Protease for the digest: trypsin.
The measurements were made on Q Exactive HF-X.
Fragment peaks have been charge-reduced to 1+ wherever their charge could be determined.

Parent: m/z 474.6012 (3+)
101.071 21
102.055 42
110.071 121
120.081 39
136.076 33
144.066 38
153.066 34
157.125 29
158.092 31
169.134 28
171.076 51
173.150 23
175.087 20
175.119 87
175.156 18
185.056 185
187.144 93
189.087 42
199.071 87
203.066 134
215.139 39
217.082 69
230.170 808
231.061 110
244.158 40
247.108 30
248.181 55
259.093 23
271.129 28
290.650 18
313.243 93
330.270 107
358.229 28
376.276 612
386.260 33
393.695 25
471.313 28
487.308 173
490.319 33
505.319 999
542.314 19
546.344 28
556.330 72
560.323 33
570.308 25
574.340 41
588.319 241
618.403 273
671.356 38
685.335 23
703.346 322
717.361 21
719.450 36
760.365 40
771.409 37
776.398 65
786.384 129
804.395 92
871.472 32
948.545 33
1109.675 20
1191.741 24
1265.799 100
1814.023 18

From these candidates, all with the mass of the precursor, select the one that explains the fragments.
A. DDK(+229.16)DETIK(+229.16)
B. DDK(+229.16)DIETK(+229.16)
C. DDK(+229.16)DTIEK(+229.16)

Pick C, DDK(+229.16)DTIEK(+229.16).

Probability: 99%
Identified fragments:
102.055 imm E
187.144 internal TI-CO
189.087 internal DT-CO
199.071 internal DT-H2O
203.066 a2+
215.139 internal TI
217.082 internal DT
230.170 cleaved tag
231.061 b2+
244.158 y2-H2O++
376.276 y1+
393.695 b5-H2O++
487.308 y2-H2O+
505.319 y2+
556.330 internal K(+229.16)DT-H2O
560.323 a3+
570.308 b3-H2O+
574.340 internal K(+229.16)DT
588.319 b3+
618.403 y3+
685.335 b4-H2O+
703.346 b4+
719.450 y4+
776.398 a5+
786.384 b5-H2O+
804.395 b5+
1191.741 y6+